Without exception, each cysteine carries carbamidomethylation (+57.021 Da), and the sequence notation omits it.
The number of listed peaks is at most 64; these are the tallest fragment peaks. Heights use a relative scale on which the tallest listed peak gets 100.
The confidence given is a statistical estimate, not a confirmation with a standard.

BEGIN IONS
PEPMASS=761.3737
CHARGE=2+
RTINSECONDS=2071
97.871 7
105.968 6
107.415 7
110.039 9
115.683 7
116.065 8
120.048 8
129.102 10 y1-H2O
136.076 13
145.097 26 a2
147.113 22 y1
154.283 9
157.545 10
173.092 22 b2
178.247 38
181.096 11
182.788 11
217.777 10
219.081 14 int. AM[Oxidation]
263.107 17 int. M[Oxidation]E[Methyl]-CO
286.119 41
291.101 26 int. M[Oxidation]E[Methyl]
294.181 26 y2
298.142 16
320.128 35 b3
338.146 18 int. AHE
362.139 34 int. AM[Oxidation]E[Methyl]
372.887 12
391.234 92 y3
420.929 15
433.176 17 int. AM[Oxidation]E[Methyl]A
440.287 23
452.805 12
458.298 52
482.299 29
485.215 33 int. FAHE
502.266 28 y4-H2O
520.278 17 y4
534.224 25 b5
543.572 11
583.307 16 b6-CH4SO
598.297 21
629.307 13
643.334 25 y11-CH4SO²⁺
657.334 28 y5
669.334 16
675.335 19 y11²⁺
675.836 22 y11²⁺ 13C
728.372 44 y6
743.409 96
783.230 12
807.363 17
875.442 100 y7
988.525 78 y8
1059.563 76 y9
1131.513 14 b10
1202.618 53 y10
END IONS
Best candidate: TAM[Oxidation]E[Methyl]ALFAHEPFK (0.90)
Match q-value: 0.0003 | Neutral mass: 1520.733 Da

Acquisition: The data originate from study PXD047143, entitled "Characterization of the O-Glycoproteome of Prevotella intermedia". The material is from Prevotella intermedia ATCC 25611 = DSM 20706. The sample: strain: ATCC 25611. Proteins were proteolysed with trypsin. MS/MS acquired on Orbitrap Fusion Lumos.